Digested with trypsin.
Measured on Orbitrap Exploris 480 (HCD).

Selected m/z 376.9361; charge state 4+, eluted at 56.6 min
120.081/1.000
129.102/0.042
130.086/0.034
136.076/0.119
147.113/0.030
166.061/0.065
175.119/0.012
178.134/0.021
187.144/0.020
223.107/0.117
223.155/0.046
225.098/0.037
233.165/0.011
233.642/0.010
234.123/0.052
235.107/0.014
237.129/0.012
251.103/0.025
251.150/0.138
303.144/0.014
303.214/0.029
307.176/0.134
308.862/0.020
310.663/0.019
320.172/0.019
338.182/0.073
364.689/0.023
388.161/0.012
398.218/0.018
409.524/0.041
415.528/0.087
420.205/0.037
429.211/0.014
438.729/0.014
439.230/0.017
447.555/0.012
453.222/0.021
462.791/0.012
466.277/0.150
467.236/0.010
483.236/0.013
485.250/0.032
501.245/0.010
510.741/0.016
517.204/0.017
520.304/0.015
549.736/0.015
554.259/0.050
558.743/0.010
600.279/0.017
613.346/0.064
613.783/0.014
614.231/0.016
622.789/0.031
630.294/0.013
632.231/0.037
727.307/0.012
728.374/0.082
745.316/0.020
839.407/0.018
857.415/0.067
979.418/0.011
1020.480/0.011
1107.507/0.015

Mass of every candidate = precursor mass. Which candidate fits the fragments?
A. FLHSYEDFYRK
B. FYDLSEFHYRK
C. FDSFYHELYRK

FLHSYEDFYRK, choice A. The number of matched b and y ions is 19 for A, 5 for B and 5 for C.

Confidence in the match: 99%
Fragment ions: y1 147.11; y2 303.21; y3 466.28; y3^2+ 233.64; y4 613.35; y4^2+ 307.18; y5 728.37; y5^2+ 364.69; y6 857.42; y6^2+ 429.21; y7 1020.48; y7^2+ 510.74; y8 1107.51; y8^2+ 554.26; y9^2+ 622.79; y9^3+ 415.53; y10^3+ 453.22; b3 398.22; b4 485.25; y1-18 129.10; y1-17 130.09; y6-18 839.41; y6-18^2+ 420.21; y9-18^2+ 613.78; b4-18 467.24; b4-18^2+ 234.12; a2 233.17; internal-SY-28 223.11; internal-LH-28 223.16; internal-HS 225.10; internal-SY 251.10; internal-LH 251.15; internal-YR 320.17; internal-LHS 338.18; internal-HSY 388.16; internal-LHSY 501.25; internal-HSYE 517.20; immonium F 120.08; immonium Y 136.08